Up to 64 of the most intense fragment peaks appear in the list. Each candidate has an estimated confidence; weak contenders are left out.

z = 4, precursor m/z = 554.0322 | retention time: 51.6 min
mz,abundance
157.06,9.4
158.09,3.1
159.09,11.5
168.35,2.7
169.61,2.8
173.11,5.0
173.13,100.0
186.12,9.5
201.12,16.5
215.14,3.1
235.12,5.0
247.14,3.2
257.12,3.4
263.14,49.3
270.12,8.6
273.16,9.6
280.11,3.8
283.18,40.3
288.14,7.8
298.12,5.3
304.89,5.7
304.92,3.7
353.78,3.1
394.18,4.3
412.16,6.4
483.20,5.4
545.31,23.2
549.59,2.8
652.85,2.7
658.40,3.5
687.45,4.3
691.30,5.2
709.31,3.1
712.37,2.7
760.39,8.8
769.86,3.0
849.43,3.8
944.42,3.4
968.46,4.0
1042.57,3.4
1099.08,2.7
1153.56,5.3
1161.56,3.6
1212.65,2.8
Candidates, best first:
* SLEWNAAHPYKEELPGKPF (high, 90%)
PTMs: none; Elemental formula: C104H149N25O29; Theoretical neutral mass: 2212.0953 Da; Matched intensity: 71%; Cleavages seen: 6 of 18; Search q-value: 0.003; Observed mass: 2212.100 Da; Order not fixed by the main ion series: S1-L2, E3-W4, N5-H8, P9-E13, P15-K17, P18-F19
Marked peaks: 159.09: imm W, 173.13: a_2, 186.12: internal-GK, 201.12: b_2, 235.12: internal-HP, 257.12: internal-NAA, 263.14: y_2, 273.16: y_5++, 283.18: internal-PGK, 394.18: internal-NAAH, 545.31: y_5, 652.85: y_11++, 658.40: y_6, 712.37: y_12-H2O++, 760.39: internal-PYKEEL, 849.43: y_15++

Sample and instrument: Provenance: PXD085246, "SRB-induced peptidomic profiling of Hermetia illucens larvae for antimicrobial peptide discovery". The sample was prepared from Hermetia illucens. Sample details: material: whole larvae; time: fifth-instar larvae, 24 h after challenge; treatment: untreated control; extract: 8 M urea lysate, ultrafiltration filtrate (peptides). Protease treatment was omitted before the peptides were measured. Data were collected with HCD fragmentation on Q Exactive HF-X.